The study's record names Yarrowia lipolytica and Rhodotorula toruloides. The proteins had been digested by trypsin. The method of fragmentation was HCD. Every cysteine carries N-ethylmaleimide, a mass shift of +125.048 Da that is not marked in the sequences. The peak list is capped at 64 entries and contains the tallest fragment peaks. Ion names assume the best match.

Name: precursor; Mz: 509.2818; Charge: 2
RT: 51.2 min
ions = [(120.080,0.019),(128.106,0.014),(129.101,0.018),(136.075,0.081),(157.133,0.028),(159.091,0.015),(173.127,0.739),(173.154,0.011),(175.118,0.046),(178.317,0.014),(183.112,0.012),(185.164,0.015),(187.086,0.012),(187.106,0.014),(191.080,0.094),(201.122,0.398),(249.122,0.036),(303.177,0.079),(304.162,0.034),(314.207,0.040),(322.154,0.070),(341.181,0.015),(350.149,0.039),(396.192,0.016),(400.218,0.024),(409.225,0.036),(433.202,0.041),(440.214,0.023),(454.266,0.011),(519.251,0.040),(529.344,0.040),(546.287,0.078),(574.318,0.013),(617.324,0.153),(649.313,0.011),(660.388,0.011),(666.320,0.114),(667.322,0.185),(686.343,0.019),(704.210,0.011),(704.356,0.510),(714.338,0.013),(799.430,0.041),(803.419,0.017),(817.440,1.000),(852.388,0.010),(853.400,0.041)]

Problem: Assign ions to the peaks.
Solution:
| m/z | ion |
|---|---|
| 175.118 | y(1) |
| 304.162 | y(2) |
| 433.202 | y(3) |
| 546.287 | y(4) |
| 617.324 | y(5) |
| 704.356 | y(6) |
| 817.440 | y(7) |
| 409.225 | y(7)^2+ |
| 201.122 | b(2) |
| 314.207 | b(3) |
| 686.343 | y(6)-H2O |
| 799.430 | y(7)-H2O |
| 400.218 | y(7)-H2O^2+ |
| 183.112 | b(2)-H2O |
| 454.266 | b(5)-H2O |
| 173.127 | a(2) |

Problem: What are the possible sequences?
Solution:
#1 TVLSALEER (firm, 99%)

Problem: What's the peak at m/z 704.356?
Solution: m/z 704.356 is labelled y(6), which refers to the last 6 residues (SALEER), charge 1+.

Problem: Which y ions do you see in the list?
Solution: y1, y2, y3, y4, y5, y6 and y7.

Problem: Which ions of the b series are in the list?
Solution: b2 and b3.

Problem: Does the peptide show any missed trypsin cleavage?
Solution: No site was missed.